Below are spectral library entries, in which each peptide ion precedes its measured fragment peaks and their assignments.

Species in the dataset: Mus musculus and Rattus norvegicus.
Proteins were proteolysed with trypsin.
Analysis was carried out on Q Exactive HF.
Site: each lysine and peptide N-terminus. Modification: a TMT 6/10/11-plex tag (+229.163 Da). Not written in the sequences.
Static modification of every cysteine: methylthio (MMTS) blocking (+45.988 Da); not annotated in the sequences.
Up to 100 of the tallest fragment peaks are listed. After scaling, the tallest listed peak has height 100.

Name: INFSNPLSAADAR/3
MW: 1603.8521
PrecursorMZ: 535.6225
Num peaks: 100
110.071 6
112.086 2 R-NH3 immonium
114.066 6
115.086 7
116.070 3
120.080 78 F immonium
136.075 13
141.102 3
149.044 2
158.092 16 y1-NH3
159.076 12 internal SA
167.055 8
173.148 3
175.118 26 y1
176.159 5
183.112 3 internal LS-H2O
183.148 19 internal PL-CO
186.152 3
187.107 2
188.159 7
195.075 3
201.122 3 internal LS
211.143 6 internal PL
217.096 3
229.128 11 y2-NH3
229.166 6
230.169 100 whole tag
239.093 2
246.155 78 y2
258.107 3 internal AAD
273.211 8
298.175 2 internal PLS
299.060 28
301.205 10
301.242 3
315.257 20 a1
328.681 6
329.237 3
333.187 3
343.252 32 b1
344.974 6
352.694 7
359.026 3
372.243 5
376.274 48
381.204 3
386.257 2
401.218 3
414.289 6
415.035 6
429.299 8 a2
432.217 6 y4
433.295 6
444.263 19
457.295 57 b2
458.273 4
475.342 7
489.356 10
492.263 6
503.255 12 y5
507.311 2
527.374 8
557.347 11
558.313 6
560.357 2
562.373 19
566.349 3
572.277 2 y6-H2O
576.366 15 a3
584.322 3
590.286 61 y6
604.361 19 b3
626.439 3
650.333 16
663.397 3 a4
673.384 18 b4-H2O
675.458 7
691.394 16 b4
697.409 3
703.369 11 y7
708.418 3
716.428 2
721.368 12
724.879 2
725.381 8
740.413 3
747.383 2
756.438 2
760.416 6
761.406 9
768.436 3
777.442 8 a5
787.423 3 b5-H2O
800.420 19 y8
805.436 60 b5
832.441 8
854.322 3
931.505 7
954.505 2
1005.520 2
Confidence in the match: firm

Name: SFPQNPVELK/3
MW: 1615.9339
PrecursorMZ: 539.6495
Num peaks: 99
115.086 6
120.080 15 F immonium
125.070 1
136.075 5
143.117 2
147.112 4
158.091 4
167.080 2
169.132 30 internal PV-CO
173.127 2
173.148 5
175.118 11
175.155 2
176.159 7
186.152 3
188.158 7
195.075 2
196.059 2
197.127 16 internal PV
201.122 3 internal VE-CO
215.137 1
225.121 2
226.117 8 internal PQ
229.117 2 internal VE
230.169 76 whole tag
248.179 2
249.121 2
260.195 6
277.117 6
281.163 2
287.189 5
288.202 2
289.205 17 a1
289.677 7
294.142 2
299.189 3
301.056 1
301.242 6
310.186 2
312.165 1
315.257 6
317.200 46 b1
323.133 11
326.169 9 internal PVE
329.236 15
329.701 4
340.159 6 internal PQN
343.207 1
343.252 7
345.192 7
345.223 8
375.271 1
376.273 59 y1
379.703 2
386.260 1
393.700 4
400.273 2
402.214 11
407.762 9 y5^2
418.263 4
431.757 1
436.273 34 a2
446.256 5 b2-H2O
447.754 2
450.741 2
456.336 6
460.248 4
463.265 5
464.268 100 b2
477.762 5
489.357 38 y2
492.299 6
542.346 2
543.330 2
551.336 2
561.317 8 b3
573.338 2
578.346 11
579.329 11
600.388 19 y3-H2O
601.337 2
618.398 82 y3
661.382 13 a4
675.404 2
689.376 42 b4
692.414 5
702.400 2
717.466 21 y4
758.400 6
764.400 3
771.434 2
774.407 6
775.416 16
786.393 7 b5-NH3
796.510 2 y5-H2O
802.416 2
803.420 59 b5
814.520 27 y5
817.430 9
Confidence in the match: firm

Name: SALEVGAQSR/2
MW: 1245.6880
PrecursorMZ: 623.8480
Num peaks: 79
110.071 4
112.086 5 R-NH3 immonium
113.070 2
115.086 4
116.070 10
120.080 2
136.075 5
139.085 2
141.065 2
157.096 3
157.133 2
158.092 18 y1-NH3
159.075 2
167.081 3
171.076 3
173.149 4
175.118 36 y1
181.095 3
183.112 2
184.108 2
185.092 3
185.127 5
186.152 3
188.159 10
198.086 2
199.070 2
199.107 4
201.122 2
227.101 3
230.169 74 whole tag
240.132 3
243.133 3
245.122 4 y2-NH3
247.195 2
248.179 4
250.117 10
289.206 4 a1
295.139 3
317.200 13 b1
330.232 9
355.159 3
358.226 5
360.242 10 a2
373.181 3 y3-NH3
376.274 3
388.237 14 b2
393.732 3
421.734 3
473.326 4 a3
483.822 3
487.305 9
501.320 13 b3
507.296 4
559.328 5
563.799 4
563.841 3
564.344 3
574.337 3
584.313 5
590.317 19
590.650 24
590.828 11
590.986 14
591.327 100
614.846 5 precursor-H2O^2
617.333 5 y6
630.362 25 b4
642.353 13
643.356 14
729.432 5 b5
746.373 4 y7
772.400 11
786.451 12 b6
847.017 4
857.488 5 b7
1017.523 4
1088.561 9
1089.568 13
1091.574 12
Confidence in the match: firm